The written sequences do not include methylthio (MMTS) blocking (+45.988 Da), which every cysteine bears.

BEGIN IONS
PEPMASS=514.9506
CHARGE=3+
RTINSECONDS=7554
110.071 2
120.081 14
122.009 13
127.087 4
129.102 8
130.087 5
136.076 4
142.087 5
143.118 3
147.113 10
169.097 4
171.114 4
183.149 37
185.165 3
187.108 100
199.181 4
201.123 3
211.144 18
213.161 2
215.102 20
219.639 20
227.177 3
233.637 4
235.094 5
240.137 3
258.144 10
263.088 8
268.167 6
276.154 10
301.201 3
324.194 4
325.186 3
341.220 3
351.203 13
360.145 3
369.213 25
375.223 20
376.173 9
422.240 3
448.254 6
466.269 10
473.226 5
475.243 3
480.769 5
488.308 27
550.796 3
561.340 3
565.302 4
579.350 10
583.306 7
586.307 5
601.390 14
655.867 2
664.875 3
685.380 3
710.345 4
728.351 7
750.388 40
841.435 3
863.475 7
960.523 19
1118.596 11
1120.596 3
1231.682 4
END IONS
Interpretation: DVPLGTPLCIIVEK (99%)
Formula: C69H119N15O20S2; Theoretical neutral mass: 1541.8197 Da; Mass error: +6.6 ppm; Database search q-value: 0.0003; Source protein: Dihydrolipoyllysine-residue acetyltransferase component of pyruvate dehydrogenase complex, mitochondrial (Dlat, P08461); Location: 273-286; Protein's organism: Rattus norvegicus
Explained peaks:
129.102 → y1-H2O
130.087 → y1-NH3
143.118 → internal LG-CO
147.113 → y1
171.114 → internal LG
183.149 → internal PL-CO
185.165 → internal IV-CO
187.108 → a2
199.181 → internal II-CO
211.144 → internal PL
213.161 → internal IV
215.102 → b2
227.177 → internal II
235.094 → internal LC-CO
258.144 → y2-H2O
263.088 → internal LC
268.167 → internal PLG
276.154 → y2
301.201 → y5^2+
369.213 → internal PLGT
375.223 → y3
376.173 → internal LCI
466.269 → internal PLGTP
473.226 → internal PLCI
475.243 → internal CIIV
480.769 → y8^2+
488.308 → y4
550.796 → y10-H2O^2+
565.302 → b6-H2O
579.350 → internal PLGTPL
583.306 → b6
586.307 → internal PLCII
601.390 → y5
655.867 → y12-H2O^2+
664.875 → y12^2+
685.380 → internal PLCIIV
750.388 → y6
863.475 → y7
960.523 → y8
1118.596 → y10
1231.682 → y11

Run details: Species sampled: Rattus norvegicus. Sample details: strain: BXH6 recombinant inbred; material: liver; genotype: Tuft1 nonsense mutant. Digestion: trypsin. Recorded with HCD fragmentation (instrument: Orbitrap Exploris 480).